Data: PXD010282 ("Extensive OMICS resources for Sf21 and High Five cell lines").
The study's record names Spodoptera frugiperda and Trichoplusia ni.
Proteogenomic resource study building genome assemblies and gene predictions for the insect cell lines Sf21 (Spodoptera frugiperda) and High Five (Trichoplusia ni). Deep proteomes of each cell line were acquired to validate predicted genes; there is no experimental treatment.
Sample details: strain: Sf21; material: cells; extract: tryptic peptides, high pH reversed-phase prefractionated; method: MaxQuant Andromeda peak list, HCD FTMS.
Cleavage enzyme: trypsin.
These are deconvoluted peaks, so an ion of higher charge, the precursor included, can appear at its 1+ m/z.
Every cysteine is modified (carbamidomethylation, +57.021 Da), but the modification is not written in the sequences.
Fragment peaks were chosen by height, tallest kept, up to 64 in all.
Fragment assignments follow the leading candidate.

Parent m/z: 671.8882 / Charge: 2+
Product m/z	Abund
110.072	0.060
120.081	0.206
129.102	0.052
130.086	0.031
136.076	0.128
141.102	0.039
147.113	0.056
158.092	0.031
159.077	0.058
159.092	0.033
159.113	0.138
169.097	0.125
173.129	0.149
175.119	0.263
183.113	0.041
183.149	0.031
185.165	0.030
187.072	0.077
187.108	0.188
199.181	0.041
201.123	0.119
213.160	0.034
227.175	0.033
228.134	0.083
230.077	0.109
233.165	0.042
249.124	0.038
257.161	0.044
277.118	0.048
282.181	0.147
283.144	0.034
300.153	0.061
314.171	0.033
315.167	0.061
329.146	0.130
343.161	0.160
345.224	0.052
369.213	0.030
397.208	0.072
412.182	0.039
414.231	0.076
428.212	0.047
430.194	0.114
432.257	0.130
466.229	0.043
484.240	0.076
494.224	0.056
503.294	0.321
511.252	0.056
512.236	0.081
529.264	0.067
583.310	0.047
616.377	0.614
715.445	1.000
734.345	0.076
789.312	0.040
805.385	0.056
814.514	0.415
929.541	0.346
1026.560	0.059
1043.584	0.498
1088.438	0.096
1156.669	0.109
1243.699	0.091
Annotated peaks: y1 at 175.119 | y3 at 345.224 | y4 at 432.257 | y5 at 503.294 | y6 at 616.377 | y7 at 715.445 | y8 at 814.514 | y9 at 929.541 | y10 at 1043.584 | y11 at 1156.669 | y12 at 1243.699 | b2 at 187.108 | b4 at 414.231 | b5 at 529.264 | y1-NH3 at 158.092 | y2-NH3 at 257.161 | y10-NH3 at 1026.560 | b2-H2O at 169.097 | b3-H2O at 282.181 | b4-NH3 at 397.208 | b5-H2O at 511.252 | b5-NH3 at 512.236 | a2 at 159.113 | internal AS at 159.077 | internal SL-CO at 173.129 | internal SL-H2O at 183.113 | internal VI-CO at 185.165 | internal SL at 201.123 | internal VI at 213.160 | internal LN at 228.134 | internal ND at 230.077 | internal DVV at 314.171 | internal SLN at 315.167 | internal NDV at 329.146 | internal LND at 343.161 | internal NDVV at 428.212 | internal SLND at 430.194
Ranked matches:
- VSLNDVVIASAVR - 99%
Formula: C58H103N17O19; Theoretical neutral mass: 1341.7616 Da; Explained intensity: 80%; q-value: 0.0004; Protein match: acetyl-CoA C-acetyltransferase (LOC118276445, A0A2H1V442); Location: 31-43; Protein's organism: Spodoptera frugiperda; Neutral mass: 1341.762 Da